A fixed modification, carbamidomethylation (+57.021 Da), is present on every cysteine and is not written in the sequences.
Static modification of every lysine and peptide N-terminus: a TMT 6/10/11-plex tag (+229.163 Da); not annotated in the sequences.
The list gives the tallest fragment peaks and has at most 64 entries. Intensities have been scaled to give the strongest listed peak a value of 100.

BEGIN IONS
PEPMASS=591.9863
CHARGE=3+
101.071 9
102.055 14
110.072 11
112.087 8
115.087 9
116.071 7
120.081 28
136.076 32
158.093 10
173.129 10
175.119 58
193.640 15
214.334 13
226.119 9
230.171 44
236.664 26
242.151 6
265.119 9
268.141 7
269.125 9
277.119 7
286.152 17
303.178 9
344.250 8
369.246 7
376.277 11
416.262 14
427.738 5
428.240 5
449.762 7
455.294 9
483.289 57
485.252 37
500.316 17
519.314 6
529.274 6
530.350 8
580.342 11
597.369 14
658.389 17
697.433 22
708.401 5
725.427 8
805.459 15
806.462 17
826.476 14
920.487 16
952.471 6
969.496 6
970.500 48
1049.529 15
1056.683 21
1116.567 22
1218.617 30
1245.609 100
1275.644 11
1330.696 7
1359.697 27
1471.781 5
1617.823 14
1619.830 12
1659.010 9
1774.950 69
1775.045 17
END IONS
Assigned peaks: y1 175.119; y2 303.178; y3 416.262; y5 658.389; y6 805.459; y7 920.487; y8 1049.529; b1++ 193.640; b2 500.316; b3 597.369; b4 725.427; b5++ 427.738; b6 969.496; b6++ 485.252; b7 1116.567; b8 1245.609; b10 1471.781; y1-NH3 158.093; y2-NH3 286.152; b2-NH3 483.289; b2-NH3++ 242.151; b3-NH3 580.342; b4-NH3 708.401; b6-NH3 952.471; a4 697.433; internal PQ 226.119; internal FE 277.119; Imm-Q 101.071; Imm-E 102.055; Imm-R-NH3 112.087; Imm-F 120.081; cleaved tag 230.171; b5++ M+1 428.240
Suggested sequence: RNPQEDFELIQR (prob. 0.99)
Mods: only the fixed ones | Monoisotopic mass: 1772.9372 Da | Mass error: -0.1 ppm | Backbone bonds with an ion: 11 of 11 | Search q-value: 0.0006 | Organism: Homo sapiens | Order not fixed by the main ion series: none

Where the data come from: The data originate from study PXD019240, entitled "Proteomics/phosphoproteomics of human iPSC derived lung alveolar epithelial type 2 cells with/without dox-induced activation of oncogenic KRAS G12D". The analysed material came from Homo sapiens. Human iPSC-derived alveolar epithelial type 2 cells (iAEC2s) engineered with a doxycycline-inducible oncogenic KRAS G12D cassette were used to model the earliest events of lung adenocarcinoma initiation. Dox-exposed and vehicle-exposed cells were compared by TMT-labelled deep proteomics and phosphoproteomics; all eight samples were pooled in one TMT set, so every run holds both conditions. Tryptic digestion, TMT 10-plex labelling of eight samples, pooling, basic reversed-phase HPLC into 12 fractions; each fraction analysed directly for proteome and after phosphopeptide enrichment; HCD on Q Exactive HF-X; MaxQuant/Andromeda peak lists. Sample conditions: strain: iPSC line with NKX2-1 GFP and SFTPC tdTomato reporters; material: iPSC-derived alveolar epithelial type 2 cells; genotype: doxycycline-inducible KRAS G12D in AAVS1; extract: whole proteome; tmt mix: doxycycline vs vehicle. Protein digestion was performed with trypsin. Note that the instrument was Q Exactive HF-X. Fragments with a clear isotope pattern were recalculated as singly charged ions.